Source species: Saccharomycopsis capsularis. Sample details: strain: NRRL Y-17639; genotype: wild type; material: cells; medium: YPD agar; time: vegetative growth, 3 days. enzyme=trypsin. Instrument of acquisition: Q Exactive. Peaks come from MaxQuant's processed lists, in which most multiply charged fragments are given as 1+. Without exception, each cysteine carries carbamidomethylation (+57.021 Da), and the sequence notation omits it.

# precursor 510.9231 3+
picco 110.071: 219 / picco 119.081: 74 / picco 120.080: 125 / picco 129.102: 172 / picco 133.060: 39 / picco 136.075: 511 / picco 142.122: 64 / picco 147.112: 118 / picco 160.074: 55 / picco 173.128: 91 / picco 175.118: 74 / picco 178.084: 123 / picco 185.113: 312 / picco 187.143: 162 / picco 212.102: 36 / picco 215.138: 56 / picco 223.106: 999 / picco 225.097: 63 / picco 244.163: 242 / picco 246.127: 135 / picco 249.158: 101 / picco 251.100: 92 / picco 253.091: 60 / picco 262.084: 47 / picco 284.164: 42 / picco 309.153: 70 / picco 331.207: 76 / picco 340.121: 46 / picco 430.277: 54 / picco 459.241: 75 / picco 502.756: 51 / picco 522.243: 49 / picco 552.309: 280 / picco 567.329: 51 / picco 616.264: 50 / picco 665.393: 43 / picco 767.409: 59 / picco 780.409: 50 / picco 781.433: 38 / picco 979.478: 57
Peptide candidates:
#1 ITCLEMSEHVGVR [0.75]
Neutral mass: 1529.747 Da
Ion assignments:
mz,ion
175.12,y1
331.21,y3
430.28,y4
567.33,y5
522.24,y9++
215.14,b2
187.14,a2
110.07,immonium H